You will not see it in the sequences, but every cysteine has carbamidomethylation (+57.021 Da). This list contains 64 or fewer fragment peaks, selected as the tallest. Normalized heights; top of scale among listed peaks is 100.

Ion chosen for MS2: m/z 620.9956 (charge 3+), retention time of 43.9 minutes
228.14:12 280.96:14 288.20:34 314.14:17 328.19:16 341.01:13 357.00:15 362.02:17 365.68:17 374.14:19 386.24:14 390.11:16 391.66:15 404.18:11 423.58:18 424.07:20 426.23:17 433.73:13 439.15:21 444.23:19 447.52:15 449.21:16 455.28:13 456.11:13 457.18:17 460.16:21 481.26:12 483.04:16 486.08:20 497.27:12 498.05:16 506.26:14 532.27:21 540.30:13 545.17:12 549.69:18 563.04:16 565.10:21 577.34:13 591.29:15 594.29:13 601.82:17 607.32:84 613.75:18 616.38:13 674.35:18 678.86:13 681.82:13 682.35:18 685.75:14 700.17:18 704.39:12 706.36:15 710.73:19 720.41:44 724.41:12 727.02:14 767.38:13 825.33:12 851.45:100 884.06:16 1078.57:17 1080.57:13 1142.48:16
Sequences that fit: {"VTAGNAPTAVQMLGFDIR": "90%"}
Molecular formula: C81H133N23O25S; Calculated monoisotopic mass: 1859.9564 Da; Intensity explained: 27%; Backbone bonds with an ion: 6 of 17; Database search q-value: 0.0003; Protein: Probable sugar-binding periplasmic protein (BruAb2_0537, O06875); Organism: Brucella abortus; Observed mass: 1859.965 Da
Fragment matches: 288.20: y2, 426.23: y7++, 594.29: b7-NH3, 607.32: y5, 674.35: y12++, 720.41: y6, 851.45: y7, 1078.57: y9

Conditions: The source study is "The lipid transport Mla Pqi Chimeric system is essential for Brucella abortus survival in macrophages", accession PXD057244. Sampled organism(s): Brucella abortus. The sample: material: cell lysate; extract: Strep-tag affinity pull-down of MpcA (MagStrep XT beads). Enzyme: trypsin. Measurements were performed with timsTOF Pro as the instrument.